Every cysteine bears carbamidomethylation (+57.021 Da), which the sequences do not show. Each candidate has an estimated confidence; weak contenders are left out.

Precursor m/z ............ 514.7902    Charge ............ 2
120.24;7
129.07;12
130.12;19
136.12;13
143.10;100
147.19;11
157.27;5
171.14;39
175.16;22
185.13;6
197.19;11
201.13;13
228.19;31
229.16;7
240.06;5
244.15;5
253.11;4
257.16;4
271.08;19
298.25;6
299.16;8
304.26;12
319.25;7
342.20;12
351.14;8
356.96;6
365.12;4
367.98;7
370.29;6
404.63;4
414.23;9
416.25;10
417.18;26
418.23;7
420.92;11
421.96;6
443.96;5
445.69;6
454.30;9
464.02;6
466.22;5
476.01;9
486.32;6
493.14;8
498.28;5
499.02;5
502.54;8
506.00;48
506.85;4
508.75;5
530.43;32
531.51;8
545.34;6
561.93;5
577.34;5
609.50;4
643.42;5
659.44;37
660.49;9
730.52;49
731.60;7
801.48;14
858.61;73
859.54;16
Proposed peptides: {"GLGAAEILER": 0.99}
PTMs: none
Error: -0.4 ppm
Share of listed intensity explained: 64%
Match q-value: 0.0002
Order not shown by the fragments: none
Annotated peaks:
ion	m/z
a2	143.10
b2	171.14
y1	175.16
b3	228.19
b4	299.16
y2	304.26
b5	370.29
y3	417.18
y3+i	418.23
y8-H2O^2	420.92
y9^2	486.32
p-H2O^2	506.00
y4	530.43
y4+i	531.51
y5	659.44
y5+i	660.49
y6	730.52
y6+i	731.60
y7	801.48
y8	858.61
y8+i	859.54

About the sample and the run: Sample organism: Methylorubrum extorquens PA1. The digesting enzyme was trypsin. Instrument: Orbitrap Fusion (fragmentation by HCD). Fragment tolerance: 0.5 m/z.